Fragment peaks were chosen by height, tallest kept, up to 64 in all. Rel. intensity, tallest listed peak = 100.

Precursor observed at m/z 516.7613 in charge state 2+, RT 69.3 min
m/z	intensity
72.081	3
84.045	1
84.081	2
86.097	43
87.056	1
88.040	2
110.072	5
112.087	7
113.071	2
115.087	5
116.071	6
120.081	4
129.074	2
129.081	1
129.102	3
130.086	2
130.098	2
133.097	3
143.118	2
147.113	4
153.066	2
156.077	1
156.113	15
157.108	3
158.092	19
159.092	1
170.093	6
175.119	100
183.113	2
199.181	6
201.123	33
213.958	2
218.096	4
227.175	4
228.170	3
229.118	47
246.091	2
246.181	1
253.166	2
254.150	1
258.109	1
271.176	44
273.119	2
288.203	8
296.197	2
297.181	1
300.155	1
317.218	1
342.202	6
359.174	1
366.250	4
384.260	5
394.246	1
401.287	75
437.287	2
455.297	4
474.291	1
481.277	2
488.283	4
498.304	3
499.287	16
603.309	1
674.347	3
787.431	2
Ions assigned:
- y_1, 175.119
- y_4, 488.283
- y_5, 603.309
- y_6, 674.347
- y_7, 787.431
- b_2, 246.091
- b_3, 359.174
- y_1-H2O, 157.108
- y_1-NH3, 158.092
- a_1, 87.056
- a_2, 218.096
- internal LAD, 300.155
- imm E-H2O, 84.045
- imm L/I, 86.097
- imm D, 88.040
- imm R-NH3, 112.087
Candidate sequences: {"NMLADIAER": 0.95}
Mass error: +1.0 ppm; Backbone bonds with an ion: 5 of 8; Neutral mass: 1031.508 Da

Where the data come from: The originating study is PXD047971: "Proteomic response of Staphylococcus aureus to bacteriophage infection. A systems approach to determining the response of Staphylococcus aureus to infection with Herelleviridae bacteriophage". The biological source of the sample is Staphylococcus aureus. Experimental condition: strain: SA191REV (sequence type 239); material: cells; medium: LB. Digestion: trypsin. Acquisition was done on Q Exactive HF.